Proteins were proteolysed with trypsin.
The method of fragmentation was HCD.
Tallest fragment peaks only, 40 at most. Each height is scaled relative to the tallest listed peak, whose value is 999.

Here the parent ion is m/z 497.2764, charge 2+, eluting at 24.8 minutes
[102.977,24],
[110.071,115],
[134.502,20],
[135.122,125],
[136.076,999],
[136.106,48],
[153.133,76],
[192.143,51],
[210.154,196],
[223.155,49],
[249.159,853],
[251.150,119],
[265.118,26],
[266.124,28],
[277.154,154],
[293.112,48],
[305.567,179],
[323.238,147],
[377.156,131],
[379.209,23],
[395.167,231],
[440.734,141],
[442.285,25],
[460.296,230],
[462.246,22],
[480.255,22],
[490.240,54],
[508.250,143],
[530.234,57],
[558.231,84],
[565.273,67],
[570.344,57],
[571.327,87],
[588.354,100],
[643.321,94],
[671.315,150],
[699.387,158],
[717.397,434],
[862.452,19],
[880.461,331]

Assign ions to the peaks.
| m/z | ion |
|---|---|
| 153.13 | y1 |
| 210.15 | y2 |
| 323.24 | y3 |
| 460.30 | y4 |
| 588.35 | y5 |
| 717.40 | y6 |
| 880.46 | y7 |
| 440.73 | y7²⁺ |
| 277.15 | b2 |
| 671.32 | b5 |
| 135.12 | y1-H2O |
| 136.11 | y1-NH3 |
| 192.14 | y2-H2O |
| 442.29 | y4-H2O |
| 571.33 | y5-NH3 |
| 699.39 | y6-H2O |
| 862.45 | y7-H2O |
| 249.16 | a2 |
| 643.32 | a5 |
| 223.16 | int(HL-CO) |
| 251.15 | int(HL) |
| 265.12 | int(YE-CO) |
| 266.12 | int(QH) |
| 293.11 | int(YE) |
| 377.16 | int(EQH-H2O) |
| 379.21 | int(QHL) |
| 395.17 | int(EQH) |
| 508.25 | int(EQHL) |
| 558.23 | int(YEQH) |
| 110.07 | Imm-H |
| 136.08 | Imm-Y |

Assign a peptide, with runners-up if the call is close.
LYEQHLGK(+6)
Estimated probability: 0.99

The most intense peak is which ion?
Assignment for m/z 136.076: Imm-Y, i.e. the immonium ion of tyrosine.

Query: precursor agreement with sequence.
The calculated value is m/z 497.2766, and the resulting error is -0.4 ppm.